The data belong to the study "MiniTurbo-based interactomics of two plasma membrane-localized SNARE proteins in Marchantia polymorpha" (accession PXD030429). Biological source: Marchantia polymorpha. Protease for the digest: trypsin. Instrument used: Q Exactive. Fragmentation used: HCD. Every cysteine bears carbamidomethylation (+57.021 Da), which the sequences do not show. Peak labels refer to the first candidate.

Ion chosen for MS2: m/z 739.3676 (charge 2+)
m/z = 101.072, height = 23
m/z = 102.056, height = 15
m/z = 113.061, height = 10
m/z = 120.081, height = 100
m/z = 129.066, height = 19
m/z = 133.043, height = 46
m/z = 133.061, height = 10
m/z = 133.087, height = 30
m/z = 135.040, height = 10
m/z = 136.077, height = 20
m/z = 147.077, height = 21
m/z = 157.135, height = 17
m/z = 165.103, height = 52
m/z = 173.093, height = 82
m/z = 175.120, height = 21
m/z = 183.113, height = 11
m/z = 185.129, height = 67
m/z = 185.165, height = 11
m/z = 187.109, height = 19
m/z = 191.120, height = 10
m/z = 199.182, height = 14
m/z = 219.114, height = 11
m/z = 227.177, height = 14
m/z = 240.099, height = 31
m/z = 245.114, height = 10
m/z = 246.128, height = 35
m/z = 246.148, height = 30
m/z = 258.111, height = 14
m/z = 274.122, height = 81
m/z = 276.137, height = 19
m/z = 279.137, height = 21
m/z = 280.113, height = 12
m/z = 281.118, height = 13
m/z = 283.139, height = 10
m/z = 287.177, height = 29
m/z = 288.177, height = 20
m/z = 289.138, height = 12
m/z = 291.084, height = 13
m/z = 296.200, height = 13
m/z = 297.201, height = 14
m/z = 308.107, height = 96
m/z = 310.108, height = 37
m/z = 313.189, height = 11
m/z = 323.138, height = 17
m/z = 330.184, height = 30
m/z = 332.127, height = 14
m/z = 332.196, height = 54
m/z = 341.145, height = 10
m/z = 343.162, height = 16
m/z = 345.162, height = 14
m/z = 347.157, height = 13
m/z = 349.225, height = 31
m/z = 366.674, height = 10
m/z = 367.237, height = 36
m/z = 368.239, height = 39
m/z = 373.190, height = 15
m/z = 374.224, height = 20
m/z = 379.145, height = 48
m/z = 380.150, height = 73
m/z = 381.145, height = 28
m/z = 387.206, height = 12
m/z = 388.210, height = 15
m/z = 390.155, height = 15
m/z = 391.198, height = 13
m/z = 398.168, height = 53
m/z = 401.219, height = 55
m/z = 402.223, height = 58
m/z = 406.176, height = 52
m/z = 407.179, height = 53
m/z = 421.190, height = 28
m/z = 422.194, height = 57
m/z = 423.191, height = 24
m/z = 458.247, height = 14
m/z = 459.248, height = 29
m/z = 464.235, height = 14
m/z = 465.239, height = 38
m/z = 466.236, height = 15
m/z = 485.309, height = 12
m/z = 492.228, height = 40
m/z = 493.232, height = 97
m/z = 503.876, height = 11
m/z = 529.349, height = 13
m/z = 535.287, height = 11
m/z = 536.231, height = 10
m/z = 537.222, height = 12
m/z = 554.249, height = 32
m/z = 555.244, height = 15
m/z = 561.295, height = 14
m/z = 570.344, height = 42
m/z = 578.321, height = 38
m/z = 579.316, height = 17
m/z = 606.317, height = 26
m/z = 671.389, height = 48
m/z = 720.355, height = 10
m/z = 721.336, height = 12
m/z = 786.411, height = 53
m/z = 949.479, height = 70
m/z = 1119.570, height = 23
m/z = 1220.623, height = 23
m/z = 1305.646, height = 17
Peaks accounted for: [(175.120, "y1"), (570.344, "y5"), (671.389, "y6"), (786.411, "y7"), (949.479, "y8"), (1119.570, "y10"), (1220.623, "y11"), (258.111, "b2"), (466.236, "y8-H2O^2"), (240.099, "b2-H2O"), (341.145, "b3-H2O"), (398.168, "b4-H2O"), (102.056, "a1"), (101.072, "Q immonium"), (136.077, "Y immonium")]
First choice: EQTGLYDTPVQAR
Confidence: 0.99
Competing matches: none in contention
Mods: none; Formula: C63H100N18O23; Calculated mass: 1476.7209 Da; Backbone bonds with an ion: 7 of 12; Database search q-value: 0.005; Neutral mass: 1476.721 Da; Order not shown by the fragments: E1-Q2, G4-L5, P9-A12